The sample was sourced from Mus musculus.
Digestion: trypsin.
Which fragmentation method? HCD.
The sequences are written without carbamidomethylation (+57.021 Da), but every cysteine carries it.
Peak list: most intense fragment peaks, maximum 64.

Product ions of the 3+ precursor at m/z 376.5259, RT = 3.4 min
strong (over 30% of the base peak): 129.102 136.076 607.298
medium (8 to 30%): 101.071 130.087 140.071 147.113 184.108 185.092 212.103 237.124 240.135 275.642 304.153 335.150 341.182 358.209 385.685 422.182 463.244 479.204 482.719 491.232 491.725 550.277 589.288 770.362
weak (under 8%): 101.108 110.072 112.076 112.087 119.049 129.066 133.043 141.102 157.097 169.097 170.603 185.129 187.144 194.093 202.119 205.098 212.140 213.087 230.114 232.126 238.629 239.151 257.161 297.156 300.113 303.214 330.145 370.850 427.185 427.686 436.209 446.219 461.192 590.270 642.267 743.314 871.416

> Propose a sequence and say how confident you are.
KQTYGSCRK
Reliability: 0.99

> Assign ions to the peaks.
- y1, 147.113
- y2, 303.214
- y3, 463.244
- y3(2+), 232.126
- y4, 550.277
- y4(2+), 275.642
- y5, 607.298
- y5(2+), 304.153
- y6, 770.362
- y6(2+), 385.685
- y7, 871.416
- y7(2+), 436.209
- b2, 257.161
- b3, 358.209
- b8(2+), 491.232
- y1-H2O, 129.102
- y1-NH3, 130.087
- y3-NH3, 446.219
- y5-H2O, 589.288
- y5-NH3, 590.270
- y8-NH3(2+), 491.725
- b2-H2O, 239.151
- b2-NH3, 240.135
- b3-NH3, 341.182
- b3-H2O(2+), 170.603
- b8-NH3(2+), 482.719
- a1, 101.108
- precursor-NH3(3+), 370.850
- internal-QT-CO, 202.119
- internal-QT-H2O, 212.103
- internal-QT, 230.114
- internal-GSCR, 461.192
- immonium Q, 101.071
- immonium R-NH3, 112.087
- immonium C(cam), 133.043
- immonium Y, 136.076

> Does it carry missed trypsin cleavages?
2, namely after K1 and R8.